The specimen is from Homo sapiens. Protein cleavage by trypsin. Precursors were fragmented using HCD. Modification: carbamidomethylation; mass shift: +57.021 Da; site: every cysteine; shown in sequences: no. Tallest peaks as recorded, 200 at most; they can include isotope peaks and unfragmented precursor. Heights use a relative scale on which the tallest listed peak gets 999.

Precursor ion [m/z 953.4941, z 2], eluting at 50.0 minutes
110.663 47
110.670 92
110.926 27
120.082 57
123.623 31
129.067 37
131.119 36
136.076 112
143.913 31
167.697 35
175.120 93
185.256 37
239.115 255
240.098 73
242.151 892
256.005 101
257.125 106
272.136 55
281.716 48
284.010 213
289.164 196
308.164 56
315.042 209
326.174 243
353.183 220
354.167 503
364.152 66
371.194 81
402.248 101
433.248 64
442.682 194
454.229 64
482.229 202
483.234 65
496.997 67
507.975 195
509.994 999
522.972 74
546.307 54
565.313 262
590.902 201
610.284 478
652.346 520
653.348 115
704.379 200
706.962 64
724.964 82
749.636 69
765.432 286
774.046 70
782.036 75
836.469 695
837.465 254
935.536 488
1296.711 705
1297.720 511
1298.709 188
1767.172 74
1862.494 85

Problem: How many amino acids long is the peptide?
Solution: It contains 16 residues.

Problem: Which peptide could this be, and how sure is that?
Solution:
- (pyro)-QELQQPTYVALSYINR	99%

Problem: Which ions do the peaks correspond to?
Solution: 175.120 -> y1 +R | 289.164 -> y2 +N | 402.248 -> y3 +I | 565.313 -> y4 +Y | 652.346 -> y5 +S | 765.432 -> y6 +L | 836.469 -> y7 +A | 935.536 -> y8 +V | 1296.711 -> y11 +PTY | 354.167 -> b3 +(pyro)-QEL | 482.229 -> b4 +Q | 610.284 -> b5 +Q | 272.136 -> y2-NH3 | 704.379 -> y12-NH3^2 | 326.174 -> a3 | 242.151 -> internal LQ | 257.125 -> internal QQ | 353.183 -> internal ELQ-H2O | 371.194 -> internal ELQ | 136.076 -> immonium Y | 483.234 -> b4 13C | 653.348 -> y5 13C | 837.465 -> y7 13C | 1297.720 -> y11 13C

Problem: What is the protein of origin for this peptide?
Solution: Juxtaposed with another zinc finger protein 1 (JAZF1, Q86VZ6), residues 48 to 63.

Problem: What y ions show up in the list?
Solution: y1, y2, y3, y4, y5, y6, y7, y8 and y11.